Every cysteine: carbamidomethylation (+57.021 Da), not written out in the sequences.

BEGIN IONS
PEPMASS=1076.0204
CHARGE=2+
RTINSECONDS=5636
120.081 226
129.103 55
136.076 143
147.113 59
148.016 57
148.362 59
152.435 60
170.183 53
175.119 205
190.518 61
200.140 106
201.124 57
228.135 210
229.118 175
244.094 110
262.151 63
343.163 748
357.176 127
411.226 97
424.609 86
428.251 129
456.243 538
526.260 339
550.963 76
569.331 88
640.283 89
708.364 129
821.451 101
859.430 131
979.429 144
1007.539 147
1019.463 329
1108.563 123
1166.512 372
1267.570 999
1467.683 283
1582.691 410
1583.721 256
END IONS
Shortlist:
1) VENLIDSITFCSFVYTSR: near certain, 99%
Chemical formula: C96H147N23O31S; Calculated mass: 2150.0354 Da; Precursor mass error: -4.3 ppm; Bonds covered: 12 of 17; Protein's organism: Drosophila melanogaster
Matched peaks: 120.081 imm(F), 136.076 imm(Y), 175.119 y1, 200.140 int. NL-CO, 201.124 a2, 228.135 int. NL, 229.118 b2, 244.094 int. EN, 262.151 y2, 343.163 b3, 357.176 int. ENL, 428.251 a4, 456.243 b4, 526.260 y4, 569.331 b5, 859.430 y7, 1019.463 y8, 1166.512 y9, 1267.570 y10, 1467.683 y12, 1582.691 y13

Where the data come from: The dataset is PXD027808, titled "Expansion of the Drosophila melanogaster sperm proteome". Organism: Drosophila melanogaster. Experimental condition: strain: w1118; material: sperm from seminal vesicles; time: 7 days old; medium: cornmeal medium. Protease: trypsin. Analysis was carried out on Q Exactive.